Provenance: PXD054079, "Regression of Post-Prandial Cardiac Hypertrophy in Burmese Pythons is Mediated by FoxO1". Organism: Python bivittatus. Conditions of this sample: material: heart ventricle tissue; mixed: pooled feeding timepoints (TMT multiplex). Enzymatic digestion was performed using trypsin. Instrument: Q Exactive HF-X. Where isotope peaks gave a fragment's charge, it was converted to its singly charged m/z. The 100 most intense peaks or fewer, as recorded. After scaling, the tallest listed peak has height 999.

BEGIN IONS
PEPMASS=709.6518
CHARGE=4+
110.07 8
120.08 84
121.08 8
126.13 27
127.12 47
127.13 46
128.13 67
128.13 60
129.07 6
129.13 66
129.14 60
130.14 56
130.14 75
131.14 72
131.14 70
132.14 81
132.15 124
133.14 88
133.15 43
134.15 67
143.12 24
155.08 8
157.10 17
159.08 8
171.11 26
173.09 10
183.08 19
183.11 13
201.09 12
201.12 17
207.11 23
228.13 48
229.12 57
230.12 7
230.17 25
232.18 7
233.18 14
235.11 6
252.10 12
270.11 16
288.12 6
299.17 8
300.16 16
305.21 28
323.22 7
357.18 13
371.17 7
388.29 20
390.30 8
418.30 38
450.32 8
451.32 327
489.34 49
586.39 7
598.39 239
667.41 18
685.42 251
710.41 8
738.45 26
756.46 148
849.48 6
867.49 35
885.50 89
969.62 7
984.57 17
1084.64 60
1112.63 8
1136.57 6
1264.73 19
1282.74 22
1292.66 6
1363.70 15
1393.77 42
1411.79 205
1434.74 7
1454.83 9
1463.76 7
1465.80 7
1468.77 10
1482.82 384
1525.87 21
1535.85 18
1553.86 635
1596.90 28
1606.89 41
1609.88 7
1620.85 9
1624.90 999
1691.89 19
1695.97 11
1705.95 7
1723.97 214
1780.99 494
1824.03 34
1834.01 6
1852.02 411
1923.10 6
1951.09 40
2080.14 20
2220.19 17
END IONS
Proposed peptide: [+304.2071]-LAPLNRDPTEAAAVGAVEASFK[+304.2071] (secure)
Mods: a TMTpro tag on the N-terminus and a TMTpro tag on K22; Monoisotopic mass: 2834.5787 Da; Precursor mass error: -0.2 ppm; Explained intensity: 97%; Backbone bonds with an ion: 18 of 21; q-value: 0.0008; Source protein: Pyruvate kinase (PKM, A0A9F2Q4F9); Residues: 396-417; Neutral mass: 2834.578 Da
Fragment matches: 120.08: immonium F | 121.08: immonium F isotope | 126.13: reporter | 127.12: reporter | 127.13: reporter | 128.13: reporter | 128.13: reporter | 129.07: GA internal | 129.13: reporter | 129.14: reporter | 130.14: reporter | 130.14: reporter | 131.14: reporter | 131.14: reporter | 132.14: reporter | 132.15: reporter | 133.14: reporter | 133.15: reporter | 134.15: reporter | 143.12: AV-CO internal | 157.10: VG internal | 159.08: AS internal | 171.11: AV internal | 173.09: EA-CO internal | 183.08: EA-H2O internal | 201.09: EA internal | 201.12: VE-CO internal | 207.11: SF-CO internal | 228.13: LN internal | 229.12: VE internal | 230.12: VE internal isotope | 235.11: SF internal | 270.11: EAS-H2O internal | 288.12: EAS internal | 299.17: AAVG internal | 300.16: AVE internal | 305.21: cleaved tag | 357.18: GAVE internal | 390.30: a1+ | 418.30: b1+ | 451.32: y1+ | 489.34: b2+ | 586.39: b3+ | 598.39: y2+ | 667.41: y3-H2O+ | 685.42: y3+ | 738.45: y4-H2O+ | 756.46: y4+ | 867.49: y5-H2O+ | 885.50: y5+ | 969.62: b6+ | 984.57: y6+ | 1084.64: b7+ | 1112.63: y8+ | 1264.73: b9-H2O+ | 1282.74: b9+ | 1393.77: b10-H2O+ | 1411.79: b10+ | 1454.83: a11+ | 1465.80: b11-NH3+ | 1482.82: b11+ | 1525.87: a12+ | 1535.85: b12-H2O+ | 1553.86: b12+ | 1596.90: a13+ | 1606.89: b13-H2O+ | 1624.90: b13+ | 1695.97: a14+ | 1705.95: b14-H2O+ | 1723.97: b14+ | 1780.99: b15+ | 1824.03: a16+ | 1834.01: b16-H2O+ | 1852.02: b16+ | 1923.10: a17+ | 1951.09: b17+ | 2080.14: b18+ | 2220.19: b20-H2O+